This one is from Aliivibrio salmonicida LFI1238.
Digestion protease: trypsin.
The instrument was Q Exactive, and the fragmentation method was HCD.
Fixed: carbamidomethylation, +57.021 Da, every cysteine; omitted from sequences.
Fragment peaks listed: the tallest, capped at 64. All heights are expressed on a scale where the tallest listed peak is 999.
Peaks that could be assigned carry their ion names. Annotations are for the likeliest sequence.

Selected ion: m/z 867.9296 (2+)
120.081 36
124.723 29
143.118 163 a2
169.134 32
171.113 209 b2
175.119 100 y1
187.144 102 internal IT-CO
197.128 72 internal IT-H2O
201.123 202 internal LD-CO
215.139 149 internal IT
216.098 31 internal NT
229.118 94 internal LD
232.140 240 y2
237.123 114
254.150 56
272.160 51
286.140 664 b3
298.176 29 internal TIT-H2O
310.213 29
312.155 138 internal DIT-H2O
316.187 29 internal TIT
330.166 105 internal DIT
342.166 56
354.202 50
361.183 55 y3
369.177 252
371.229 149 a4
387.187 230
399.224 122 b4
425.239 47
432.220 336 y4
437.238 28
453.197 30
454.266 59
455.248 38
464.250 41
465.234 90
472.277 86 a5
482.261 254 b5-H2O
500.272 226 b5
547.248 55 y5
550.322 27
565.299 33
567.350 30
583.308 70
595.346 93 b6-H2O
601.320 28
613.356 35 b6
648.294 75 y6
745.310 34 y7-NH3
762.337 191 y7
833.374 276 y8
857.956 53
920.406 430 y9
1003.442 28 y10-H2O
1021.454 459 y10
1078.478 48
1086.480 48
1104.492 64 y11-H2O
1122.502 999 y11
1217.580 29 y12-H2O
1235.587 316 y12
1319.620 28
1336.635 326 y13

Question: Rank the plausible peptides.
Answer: GLDITITTSANTDAEGR
Est. probability: 99%

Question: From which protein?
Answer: Large ribosomal subunit protein uL5 (rplE, B6EPT7), residues 151 to 167.

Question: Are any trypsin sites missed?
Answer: Count: 0.

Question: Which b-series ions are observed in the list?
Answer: b2, b3, b4, b5 and b6.

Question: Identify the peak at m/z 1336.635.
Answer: At m/z 1336.635: y13, corresponding to the last 13 residues (TITTSANTDAEGR), charge 1+.